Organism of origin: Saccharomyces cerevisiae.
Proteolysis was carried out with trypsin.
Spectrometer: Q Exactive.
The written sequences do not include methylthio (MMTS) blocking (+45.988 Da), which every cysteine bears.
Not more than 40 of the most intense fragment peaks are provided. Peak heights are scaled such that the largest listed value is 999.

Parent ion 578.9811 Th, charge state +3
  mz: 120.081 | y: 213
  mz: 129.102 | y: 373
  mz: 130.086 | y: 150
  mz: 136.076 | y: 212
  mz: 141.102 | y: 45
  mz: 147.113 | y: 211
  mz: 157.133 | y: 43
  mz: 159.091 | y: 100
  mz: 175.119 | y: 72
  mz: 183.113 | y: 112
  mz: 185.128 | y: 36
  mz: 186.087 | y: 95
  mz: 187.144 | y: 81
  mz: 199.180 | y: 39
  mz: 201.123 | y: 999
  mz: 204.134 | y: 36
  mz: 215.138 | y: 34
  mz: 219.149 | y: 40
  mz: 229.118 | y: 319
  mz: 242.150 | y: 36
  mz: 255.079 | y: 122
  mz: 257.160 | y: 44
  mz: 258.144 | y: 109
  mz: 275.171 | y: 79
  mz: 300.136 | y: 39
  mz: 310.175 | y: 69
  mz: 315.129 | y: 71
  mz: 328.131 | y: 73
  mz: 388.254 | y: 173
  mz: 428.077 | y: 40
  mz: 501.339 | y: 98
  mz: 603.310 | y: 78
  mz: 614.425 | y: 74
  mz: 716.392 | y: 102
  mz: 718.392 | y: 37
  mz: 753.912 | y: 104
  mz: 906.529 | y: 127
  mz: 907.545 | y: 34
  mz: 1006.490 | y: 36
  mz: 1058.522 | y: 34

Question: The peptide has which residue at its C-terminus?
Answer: K (lysine).

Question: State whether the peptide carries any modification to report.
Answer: Modifications to report: none.

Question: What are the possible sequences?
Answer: DLANEASKYEIILQK, 99%

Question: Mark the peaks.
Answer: 129.102 [y1-H2O], 130.086 [y1-NH3], 136.076 [immonium Y], 147.113 [y1], 157.133 [internal LA-CO], 185.128 [internal LA], 186.087 [internal AN], 201.123 [a2], 229.118 [b2], 242.150 [internal LQ], 257.160 [y2-H2O], 258.144 [y2-NH3], 275.171 [y2], 315.129 [internal ANE], 388.254 [y3], 501.339 [y4], 614.425 [y5], 718.392 [y12++], 753.912 [y13++], 906.529 [y7]

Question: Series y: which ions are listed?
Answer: y1, y2, y3, y4, y5, y7, y12 and y13.

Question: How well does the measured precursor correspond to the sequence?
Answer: Theoretical m/z 578.9806; mass error +0.9 ppm.